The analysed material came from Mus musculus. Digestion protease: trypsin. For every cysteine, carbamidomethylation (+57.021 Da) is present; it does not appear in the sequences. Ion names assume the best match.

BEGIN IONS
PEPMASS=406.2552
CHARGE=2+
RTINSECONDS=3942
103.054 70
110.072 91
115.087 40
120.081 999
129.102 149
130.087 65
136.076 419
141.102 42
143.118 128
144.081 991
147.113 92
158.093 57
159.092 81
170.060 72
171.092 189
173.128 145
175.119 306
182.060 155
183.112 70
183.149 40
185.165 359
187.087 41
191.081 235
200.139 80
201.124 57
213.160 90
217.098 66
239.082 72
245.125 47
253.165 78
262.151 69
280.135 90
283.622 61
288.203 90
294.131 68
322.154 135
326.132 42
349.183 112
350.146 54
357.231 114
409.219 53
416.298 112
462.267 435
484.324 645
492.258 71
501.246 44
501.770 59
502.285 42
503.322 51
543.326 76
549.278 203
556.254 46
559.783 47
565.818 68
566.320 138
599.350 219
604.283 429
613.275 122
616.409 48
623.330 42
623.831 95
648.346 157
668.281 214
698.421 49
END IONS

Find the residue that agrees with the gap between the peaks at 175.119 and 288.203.
Spacing 113.084 -> leucine or isoleucine (L/I), residue mass 113.084.

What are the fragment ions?
mz,ion
175.119,y1 +R
288.203,y2 +L
484.324,y4 +PV
599.350,y5 +D
698.421,y6 +V
213.160,b2 +LV
158.093,y1-17
185.165,a2

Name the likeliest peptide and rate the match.
LVDPVLR (98%)

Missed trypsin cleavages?
None.

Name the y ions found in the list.
y1, y2, y4, y5 and y6.